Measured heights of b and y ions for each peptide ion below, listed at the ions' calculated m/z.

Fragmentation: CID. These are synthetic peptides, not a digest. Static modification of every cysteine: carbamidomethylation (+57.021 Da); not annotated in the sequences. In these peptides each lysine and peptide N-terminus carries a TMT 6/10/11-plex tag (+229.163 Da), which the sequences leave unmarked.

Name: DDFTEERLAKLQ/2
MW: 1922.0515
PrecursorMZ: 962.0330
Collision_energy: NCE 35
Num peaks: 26
345.197 6 b1
460.224 19 b2
479.324 4 y6++
543.845 6 y7++
607.292 6 b3
608.367 1 y8++
617.418 6 y3
618.309 2 b8++
653.827 3 b9++
688.456 7 y4
708.340 4 b4
732.425 79 y10++
789.938 100 y11++
801.540 13 y5
832.456 68 b10++
837.383 19 b5
888.998 65 b11++
966.425 3 b6
1086.683 18 y7
1122.526 4 b7
1215.726 3 y8
1235.611 2 b8
1306.648 8 b9
1316.774 5 y9
1463.842 15 y10
1578.869 10 y11

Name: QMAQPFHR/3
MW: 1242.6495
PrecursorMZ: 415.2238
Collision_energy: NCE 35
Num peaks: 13
175.119 5 y1
230.127 3 y3++
278.653 40 y4++
312.178 5 y2
358.229 14 b1
378.201 1 y6++
459.246 7 y3
489.269 30 b2
535.276 2 b7++
556.299 100 y4
560.306 32 b3
684.358 4 y5
688.365 17 b4

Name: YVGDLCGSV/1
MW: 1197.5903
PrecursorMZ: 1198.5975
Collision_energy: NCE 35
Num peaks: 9
393.234 11 b1
492.302 13 b2
549.323 7 b3
664.350 100 b4
777.434 29 b5
806.371 6 y8
937.465 33 b6
994.487 18 b7
1081.519 38 b8

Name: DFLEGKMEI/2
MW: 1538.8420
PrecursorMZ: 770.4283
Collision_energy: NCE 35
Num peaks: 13
345.197 23 b1
492.266 15 b2
574.839 30 b6++
605.350 15 b3
640.360 26 b7++
704.881 100 b8++
734.392 31 b4
749.443 12 y4
791.414 4 b5
806.464 32 y5
935.507 19 y6
1048.591 12 y7
1195.659 25 y8

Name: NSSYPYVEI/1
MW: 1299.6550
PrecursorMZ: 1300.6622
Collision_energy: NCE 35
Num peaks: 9
431.245 8 b2
518.277 27 b3
620.329 4 y5
681.341 100 b4
778.393 5 b5
783.392 4 y6
941.457 53 b6
1040.525 94 b7
1169.568 92 b8